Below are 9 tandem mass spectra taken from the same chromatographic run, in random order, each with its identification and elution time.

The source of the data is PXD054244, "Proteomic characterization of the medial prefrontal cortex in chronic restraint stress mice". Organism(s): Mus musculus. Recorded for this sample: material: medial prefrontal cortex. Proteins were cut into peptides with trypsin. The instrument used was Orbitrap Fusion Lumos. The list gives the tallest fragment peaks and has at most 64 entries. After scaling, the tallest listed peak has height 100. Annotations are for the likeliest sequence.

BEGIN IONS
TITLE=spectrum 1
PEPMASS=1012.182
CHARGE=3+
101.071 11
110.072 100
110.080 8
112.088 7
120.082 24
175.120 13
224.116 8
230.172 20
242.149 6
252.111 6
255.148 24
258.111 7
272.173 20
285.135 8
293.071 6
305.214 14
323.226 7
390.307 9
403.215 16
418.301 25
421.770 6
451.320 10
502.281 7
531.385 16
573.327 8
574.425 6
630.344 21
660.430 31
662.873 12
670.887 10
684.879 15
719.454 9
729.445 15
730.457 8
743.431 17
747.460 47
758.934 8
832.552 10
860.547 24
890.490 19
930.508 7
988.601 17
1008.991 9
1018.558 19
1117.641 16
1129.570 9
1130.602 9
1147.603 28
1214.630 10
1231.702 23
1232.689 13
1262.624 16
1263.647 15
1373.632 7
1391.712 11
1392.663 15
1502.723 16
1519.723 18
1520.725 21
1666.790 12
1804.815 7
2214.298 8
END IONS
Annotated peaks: y1 (175.120); y2 (272.173); y3 (403.215); y4 (502.281); y5 (573.327); y6 (630.344); y7 (743.431); y8 (890.490); y9 (1018.558); y10 (1147.603); y11 (1262.624); y13 (1519.723); y14 (1666.790); b1 (418.301); b2 (531.385); b3 (660.430); b4 (747.460); b5 (860.547); b6 (988.601); b7 (1117.641); b8 (1231.702); b9^2 (684.879); b14^2 (1008.991); y2-NH3 (255.148); y10-H2O (1129.570); y13-NH3 (1502.723); b4-H2O (729.445); a1 (390.307); a5 (832.552); internal NH-CO (224.116); internal LQ (242.149); internal NH (252.111); internal QE (258.111); internal HF (285.135); imm. Q (101.071); imm. H (110.072); imm. R-NH3 (112.088); imm. F (120.082); whole tag (305.214); y13 isotope (1520.725)
Candidate peptides:
  [+304.2071]-LLESLQENHFQEDEQFLGAVMPR: almost certain
Eluted at 57.3 min

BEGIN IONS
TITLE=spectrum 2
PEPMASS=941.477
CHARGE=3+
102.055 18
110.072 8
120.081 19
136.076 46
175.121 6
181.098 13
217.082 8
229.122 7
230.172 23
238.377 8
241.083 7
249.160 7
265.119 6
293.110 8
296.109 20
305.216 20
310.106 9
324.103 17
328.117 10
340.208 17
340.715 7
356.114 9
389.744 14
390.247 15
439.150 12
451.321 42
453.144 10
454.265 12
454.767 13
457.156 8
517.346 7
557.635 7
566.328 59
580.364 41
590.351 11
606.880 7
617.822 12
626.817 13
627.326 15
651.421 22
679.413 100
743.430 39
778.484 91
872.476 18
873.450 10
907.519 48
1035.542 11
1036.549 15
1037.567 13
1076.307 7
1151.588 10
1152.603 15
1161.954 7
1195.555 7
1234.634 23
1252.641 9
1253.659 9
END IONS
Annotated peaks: y1 (451.321); y2 (580.364); y3 (743.430); y4 (872.476); y5 (1035.542); y6 (1195.555); b2 (566.328); b3 (679.413); b4 (778.484); b5 (907.519); b6 (1036.549); b7 (1151.588); b8 (1252.641); b8-H2O (1234.634); a3 (651.421); internal DT (217.082); internal YC[+57.0215]-CO (296.109); internal YC[+57.0215] (324.103); internal C[+57.0215]YE (453.144); imm. E (102.055); imm. F (120.081); imm. Y (136.076); whole tag (305.216)
Candidate peptides:
  [+304.2071]-FNIVEEDTVLYC[+57.0215]YEYEK[+304.2071]: almost certain
Eluted at 55.3 min

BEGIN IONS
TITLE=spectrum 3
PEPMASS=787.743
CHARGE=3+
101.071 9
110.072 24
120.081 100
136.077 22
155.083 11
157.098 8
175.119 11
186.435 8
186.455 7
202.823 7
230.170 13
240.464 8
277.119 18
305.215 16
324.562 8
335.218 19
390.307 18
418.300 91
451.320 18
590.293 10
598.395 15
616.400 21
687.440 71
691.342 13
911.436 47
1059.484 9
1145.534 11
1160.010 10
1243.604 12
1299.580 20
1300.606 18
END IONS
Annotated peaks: y1 (175.119); y5 (590.293); y6 (691.342); y8 (911.436); y10 (1145.534); y12 (1299.580); b1 (418.300); b3 (616.400); b4 (687.440); b3-H2O (598.395); a1 (390.307); internal GP (155.083); internal FE (277.119); imm. Q (101.071); imm. F (120.081); imm. Y (136.077); whole tag (305.215)
Candidate peptides:
  [+304.2071]-LPTAVFEGPSFGYTEQSAR: almost certain
Eluted at 50.2 min

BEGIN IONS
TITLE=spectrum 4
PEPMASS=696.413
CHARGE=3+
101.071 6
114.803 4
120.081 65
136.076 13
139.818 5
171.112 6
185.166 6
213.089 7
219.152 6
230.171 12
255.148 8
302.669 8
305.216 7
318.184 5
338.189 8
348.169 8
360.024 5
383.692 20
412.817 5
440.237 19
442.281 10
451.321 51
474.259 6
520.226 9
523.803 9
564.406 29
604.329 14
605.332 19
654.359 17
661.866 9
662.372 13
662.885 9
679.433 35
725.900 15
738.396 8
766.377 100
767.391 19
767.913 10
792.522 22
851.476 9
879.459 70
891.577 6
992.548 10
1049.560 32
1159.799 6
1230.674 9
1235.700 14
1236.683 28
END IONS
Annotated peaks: y1 (451.321); y2 (564.406); y3 (679.433); y4 (792.522); y5 (891.577); b4 (766.377); b5 (879.459); b6 (992.548); b7 (1049.560); internal LG (171.112); internal LGF (318.184); imm. F (120.081); whole tag (305.216)
Candidate peptides:
  [+304.2071]-TEC[+57.0215]ALLGFVLDLK[+304.2071]: almost certain
Eluted at 60.0 min

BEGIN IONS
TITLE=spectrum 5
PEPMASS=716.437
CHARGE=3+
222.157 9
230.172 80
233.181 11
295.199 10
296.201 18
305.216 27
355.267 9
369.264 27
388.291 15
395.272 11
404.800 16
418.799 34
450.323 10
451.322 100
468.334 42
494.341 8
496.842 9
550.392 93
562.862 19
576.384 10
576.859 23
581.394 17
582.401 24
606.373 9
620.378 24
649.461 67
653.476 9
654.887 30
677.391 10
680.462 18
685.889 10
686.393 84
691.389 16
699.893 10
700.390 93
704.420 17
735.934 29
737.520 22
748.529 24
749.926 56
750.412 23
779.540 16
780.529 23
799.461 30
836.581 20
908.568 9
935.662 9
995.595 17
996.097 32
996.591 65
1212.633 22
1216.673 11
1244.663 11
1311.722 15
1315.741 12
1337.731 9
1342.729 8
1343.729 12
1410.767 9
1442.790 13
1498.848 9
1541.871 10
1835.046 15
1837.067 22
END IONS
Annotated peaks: y1 (451.322); y2 (550.392); y3 (649.461); y4 (748.529); y5 (908.568); y6 (995.595); y9 (1311.722); b1 (737.520); b1^2 (369.264); b2^2 (418.799); b3 (935.662); b3^2 (468.334); b4^2 (496.842); b5^2 (576.859); b6^2 (620.378); b7^2 (700.390); b8 (1498.848); b8^2 (749.926); b9^2 (799.461); b7-H2O^2 (691.389); whole tag (305.216)
Candidate peptides:
  [+304.2071]-K[+304.2071]VVGC[+57.0215]SC[+57.0215]VVVK[+304.2071]: almost certain
Eluted at 29.8 min

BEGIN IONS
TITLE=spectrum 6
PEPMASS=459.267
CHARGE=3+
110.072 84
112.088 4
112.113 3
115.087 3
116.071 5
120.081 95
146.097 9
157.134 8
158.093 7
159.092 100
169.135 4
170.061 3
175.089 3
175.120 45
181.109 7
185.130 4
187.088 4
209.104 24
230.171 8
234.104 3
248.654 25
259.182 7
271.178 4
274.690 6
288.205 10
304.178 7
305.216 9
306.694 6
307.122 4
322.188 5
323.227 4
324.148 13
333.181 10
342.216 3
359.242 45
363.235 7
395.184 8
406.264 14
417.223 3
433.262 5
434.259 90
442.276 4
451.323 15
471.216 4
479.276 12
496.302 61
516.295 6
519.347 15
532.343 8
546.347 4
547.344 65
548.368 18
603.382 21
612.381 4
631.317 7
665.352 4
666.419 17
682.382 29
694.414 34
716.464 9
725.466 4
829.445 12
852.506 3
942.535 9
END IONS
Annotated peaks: y1 (175.120); y2 (288.205); y3 (359.242); y4 (496.302); y4^2 (248.654); y5 (682.382); y6 (829.445); y7 (942.535); b1 (434.259); b2 (547.344); b3 (694.414); y1-NH3 (158.093); y2-NH3 (271.178); y3-NH3 (342.216); y4-NH3 (479.276); y5-NH3 (665.352); y5-NH3^2 (333.181); a1 (406.264); a2 (519.347); a3 (666.419); internal AL-CO (157.134); internal HA-CO (181.109); internal AL (185.130); internal HA (209.104); internal HAL (322.188); internal WH (324.148); internal WHA (395.184); internal FWH (471.216); imm. H (110.072); imm. R-NH3 (112.088); imm. F (120.081); imm. W (159.092); whole tag (305.216)
Candidate peptides:
  [+304.2071]-ELFWHALR: almost certain
Eluted at 42.3 min

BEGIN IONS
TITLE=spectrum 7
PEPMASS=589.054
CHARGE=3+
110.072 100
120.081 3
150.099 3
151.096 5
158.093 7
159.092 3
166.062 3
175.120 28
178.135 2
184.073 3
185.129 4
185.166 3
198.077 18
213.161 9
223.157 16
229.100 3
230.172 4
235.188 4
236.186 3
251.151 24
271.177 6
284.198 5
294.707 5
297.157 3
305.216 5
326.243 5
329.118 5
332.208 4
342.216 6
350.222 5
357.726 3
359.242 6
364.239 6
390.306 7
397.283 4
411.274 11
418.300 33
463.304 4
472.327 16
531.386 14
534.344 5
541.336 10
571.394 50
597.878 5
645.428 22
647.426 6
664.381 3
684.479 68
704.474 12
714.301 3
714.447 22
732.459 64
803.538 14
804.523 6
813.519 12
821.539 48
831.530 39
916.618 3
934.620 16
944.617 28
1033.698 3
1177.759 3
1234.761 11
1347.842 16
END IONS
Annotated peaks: y1 (175.120); y3 (359.242); y4 (472.327); y5 (571.394); y6 (684.479); y7 (821.539); y7^2 (411.274); y8 (934.620); y9 (1033.698); y11 (1177.759); y12 (1234.761); y13 (1347.842); b1 (418.300); b2 (531.386); b4 (645.428); b5 (732.459); b6 (831.530); b7 (944.617); b8^2 (541.336); b9^2 (597.878); b10^2 (647.426); y1-NH3 (158.093); y2-NH3 (271.177); y3-NH3 (342.216); y7-NH3 (804.523); b5-H2O (714.447); b6-H2O (813.519); a1 (390.306); a6 (803.538); a7 (916.618); internal LA (185.129); internal VL-CO (185.166); internal VL (213.161); internal LH-CO (223.157); internal LH (251.151); internal VLA (284.198); internal LVL (326.243); internal VLH (350.222); internal LHL (364.239); internal LVLA (397.283); internal VLHL (463.304); imm. H (110.072); whole tag (305.216)
Candidate peptides:
  [+304.2071]-ILGGSVLHLVLALR: almost certain
Eluted at 58.5 min

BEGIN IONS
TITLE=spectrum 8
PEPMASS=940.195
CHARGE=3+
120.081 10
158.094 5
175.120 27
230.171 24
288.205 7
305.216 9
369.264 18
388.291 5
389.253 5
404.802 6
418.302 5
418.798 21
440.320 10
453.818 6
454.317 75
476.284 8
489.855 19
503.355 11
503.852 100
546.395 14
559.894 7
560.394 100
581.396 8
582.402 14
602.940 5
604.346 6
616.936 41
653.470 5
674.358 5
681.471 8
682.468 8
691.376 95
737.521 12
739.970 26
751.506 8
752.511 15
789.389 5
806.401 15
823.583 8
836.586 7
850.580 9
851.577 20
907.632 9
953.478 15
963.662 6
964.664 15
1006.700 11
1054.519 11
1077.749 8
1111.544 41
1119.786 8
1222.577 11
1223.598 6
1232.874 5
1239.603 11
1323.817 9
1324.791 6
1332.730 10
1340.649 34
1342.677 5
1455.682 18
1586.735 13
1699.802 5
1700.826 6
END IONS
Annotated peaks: y1 (175.120); y2 (288.205); y3 (389.253); y4 (476.284); y5 (604.346); y6 (691.376); y7 (806.401); y8 (953.478); y9 (1054.519); y10 (1111.544); y11 (1239.603); y12 (1340.649); y13 (1455.682); y14 (1586.735); y15 (1699.802); b1 (737.521); b1^2 (369.264); b2 (836.586); b2^2 (418.798); b3 (907.632); b3^2 (454.317); b4 (1006.700); b4^2 (503.852); b5 (1119.786); b5^2 (560.394); b6 (1232.874); b6^2 (616.936); b8^2 (739.970); y1-NH3 (158.094); y6-NH3 (674.358); y11-NH3 (1222.577); imm. F (120.081); whole tag (305.216)
Candidate peptides:
  [+304.2071]-K[+304.2071]VAVLLMDTQGTFDSQSTLR: almost certain
Eluted at 49.8 min

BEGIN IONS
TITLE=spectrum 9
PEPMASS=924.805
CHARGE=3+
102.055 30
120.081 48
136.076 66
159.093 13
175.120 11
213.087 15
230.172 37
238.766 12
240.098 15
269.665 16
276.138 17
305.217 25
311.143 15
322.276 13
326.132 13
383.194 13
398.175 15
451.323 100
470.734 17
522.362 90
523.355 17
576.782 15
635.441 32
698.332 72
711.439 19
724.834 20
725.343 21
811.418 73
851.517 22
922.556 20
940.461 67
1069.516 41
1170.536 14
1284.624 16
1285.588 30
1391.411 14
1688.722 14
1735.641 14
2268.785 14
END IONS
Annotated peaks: y1 (451.323); y2 (522.362); y3 (635.441); y5 (851.517); y6 (922.556); b3 (698.332); b4 (811.418); b5 (940.461); b6 (1069.516); b7 (1170.536); internal YF (311.143); imm. E (102.055); imm. F (120.081); imm. Y (136.076); whole tag (305.217)
Candidate peptides:
  [+304.2071]-YDDIEETNYFQQASELAK[+304.2071]: almost certain
Eluted at 50.0 min